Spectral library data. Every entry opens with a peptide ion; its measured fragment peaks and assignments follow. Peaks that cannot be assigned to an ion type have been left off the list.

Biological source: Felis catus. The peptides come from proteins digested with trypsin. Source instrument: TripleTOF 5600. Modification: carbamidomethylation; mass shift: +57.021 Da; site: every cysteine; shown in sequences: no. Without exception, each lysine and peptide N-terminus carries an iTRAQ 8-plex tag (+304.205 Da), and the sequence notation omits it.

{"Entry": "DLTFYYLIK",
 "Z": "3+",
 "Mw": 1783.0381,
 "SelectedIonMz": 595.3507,
 "data": [[1107.565, 9, "b6"], [944.492, 18, "b5"], [916.503, 6, "a5"], [781.443, 56, "b4"], [763.428, 15, "b4-H2O"], [677.491, 7, "y3"], [634.377, 33, "b3"], [617.370, 7, "y7-H2O^2"], [616.358, 55, "b3-H2O"], [606.377, 6, "a3"], [564.396, 36, "y2"], [533.314, 25, "b2"], [505.331, 4, "a2"], [451.316, 65, "y1"], [420.235, 61, "b1"], [327.134, 4, "int(YY)"], [305.213, 14, "cleaved tag"], [299.139, 7, "int(YY-CO)"], [136.074, 100, "immonium Y"]]}
Assignment confidence: firm

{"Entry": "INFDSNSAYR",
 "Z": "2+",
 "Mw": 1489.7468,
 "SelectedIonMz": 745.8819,
 "data": [[1490.752, 100, "precursor"], [1153.590, 2, "b8"], [1073.473, 44, "y9"], [1056.452, 3, "y9-NH3"], [959.420, 7, "y8"], [812.354, 7, "y7"], [794.436, 7, "b4"], [697.328, 27, "y6"], [680.300, 2, "y6-NH3"], [679.417, 3, "b3"], [610.301, 2, "y5"], [532.340, 6, "b2"], [496.252, 2, "y4"], [418.294, 17, "b1"], [390.295, 4, "a1"], [321.156, 5, "y2-NH3"], [305.211, 8, "cleaved tag"], [175.118, 10, "y1"], [158.091, 2, "y1-NH3"], [136.074, 3, "immonium Y"]]}
Assignment confidence: firm

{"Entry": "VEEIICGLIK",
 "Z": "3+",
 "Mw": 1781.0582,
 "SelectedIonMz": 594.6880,
 "data": [[1105.568, 5, "b7"], [894.554, 3, "y5"], [888.538, 6, "b5"], [775.446, 35, "b4"], [757.427, 3, "b4-H2O"], [677.491, 4, "y3"], [662.354, 100, "b3"], [634.364, 5, "a3"], [564.400, 23, "y2"], [533.315, 11, "b2"], [505.325, 4, "a2"], [451.321, 26, "y1"], [404.282, 16, "b1"], [133.044, 6, "immonium C(cam)"]]}
Assignment confidence: firm

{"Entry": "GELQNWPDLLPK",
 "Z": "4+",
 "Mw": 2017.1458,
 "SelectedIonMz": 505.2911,
 "data": [[1032.526, 8, "b6"], [846.473, 16, "b5"], [732.408, 13, "b4"], [604.370, 17, "b3"], [548.365, 37, "y2"], [491.280, 28, "b2"], [463.278, 11, "a2"], [451.317, 100, "y1"], [399.167, 8, "int(WPD)"], [362.230, 18, "b1"], [305.210, 36, "cleaved tag"], [274.689, 12, "y2^2"], [159.090, 49, "immonium W"]]}
Assignment confidence: firm

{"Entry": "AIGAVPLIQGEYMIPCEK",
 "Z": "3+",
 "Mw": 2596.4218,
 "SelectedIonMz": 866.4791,
 "data": [[1353.813, 7, "b11"], [1224.758, 13, "b10"], [1081.555, 6, "y6"], [1039.675, 24, "b8"], [950.546, 9, "y5"], [926.593, 18, "b7"], [837.438, 50, "y4"], [836.413, 6, "y11^2"], [740.391, 11, "y3"], [716.458, 100, "b5"], [688.457, 11, "a5"], [617.388, 60, "b4"], [589.389, 6, "a4"], [546.348, 20, "b3"], [509.309, 9, "int(PLIQG)"], [489.340, 10, "b2"], [451.313, 20, "y1"], [419.219, 7, "y4^2"], [376.242, 13, "b1"], [305.209, 14, "cleaved tag"], [299.170, 7, "int(IQG)"], [211.144, 9, "int(PL)"], [183.147, 7, "int(PL-CO)"], [136.076, 17, "immonium Y"]]}
Assignment confidence: firm